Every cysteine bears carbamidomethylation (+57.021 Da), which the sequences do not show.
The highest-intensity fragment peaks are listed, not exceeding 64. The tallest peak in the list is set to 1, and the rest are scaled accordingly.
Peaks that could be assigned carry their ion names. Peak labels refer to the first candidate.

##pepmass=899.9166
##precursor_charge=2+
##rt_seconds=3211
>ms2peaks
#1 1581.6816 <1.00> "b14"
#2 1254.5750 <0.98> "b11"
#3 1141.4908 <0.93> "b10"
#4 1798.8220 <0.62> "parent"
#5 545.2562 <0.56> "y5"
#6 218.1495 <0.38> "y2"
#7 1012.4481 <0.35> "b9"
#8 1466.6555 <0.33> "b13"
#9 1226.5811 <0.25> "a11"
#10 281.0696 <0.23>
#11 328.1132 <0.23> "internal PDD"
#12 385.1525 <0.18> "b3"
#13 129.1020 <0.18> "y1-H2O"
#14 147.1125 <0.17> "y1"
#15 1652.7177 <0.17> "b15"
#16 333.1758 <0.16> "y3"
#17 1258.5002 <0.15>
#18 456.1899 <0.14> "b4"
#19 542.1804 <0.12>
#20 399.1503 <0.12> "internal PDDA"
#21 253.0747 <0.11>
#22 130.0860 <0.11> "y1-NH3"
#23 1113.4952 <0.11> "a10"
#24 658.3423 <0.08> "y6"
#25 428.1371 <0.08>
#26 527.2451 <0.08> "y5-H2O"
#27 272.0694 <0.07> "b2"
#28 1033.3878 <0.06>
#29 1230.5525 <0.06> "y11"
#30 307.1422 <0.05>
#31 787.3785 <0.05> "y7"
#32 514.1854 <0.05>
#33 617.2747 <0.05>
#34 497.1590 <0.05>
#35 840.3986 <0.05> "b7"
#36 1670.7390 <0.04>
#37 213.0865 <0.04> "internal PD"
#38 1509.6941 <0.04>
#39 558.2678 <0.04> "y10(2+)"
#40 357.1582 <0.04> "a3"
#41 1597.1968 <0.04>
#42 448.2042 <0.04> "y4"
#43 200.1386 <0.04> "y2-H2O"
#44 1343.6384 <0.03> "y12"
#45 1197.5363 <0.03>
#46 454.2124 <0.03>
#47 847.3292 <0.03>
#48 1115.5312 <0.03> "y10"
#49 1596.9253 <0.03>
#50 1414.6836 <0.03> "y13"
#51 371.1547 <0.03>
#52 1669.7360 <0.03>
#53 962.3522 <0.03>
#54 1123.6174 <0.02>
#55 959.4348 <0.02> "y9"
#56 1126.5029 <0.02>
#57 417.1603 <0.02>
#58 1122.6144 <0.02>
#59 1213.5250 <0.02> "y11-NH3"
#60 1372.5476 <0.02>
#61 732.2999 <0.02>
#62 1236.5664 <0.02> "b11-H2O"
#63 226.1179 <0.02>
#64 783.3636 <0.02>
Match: CQ(-nh3)LAIDRGDELPDDAK
Assignment confidence: moderate, 75%
Measured neutral mass: 1797.819 Da

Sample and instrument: Sample from Schistosoma mansoni. Sample details: material: esophageal fragment of adult worm; time: adult, 45 days after mouse infection. Proteolysis: trypsin. The instrument used was Q Exactive HF.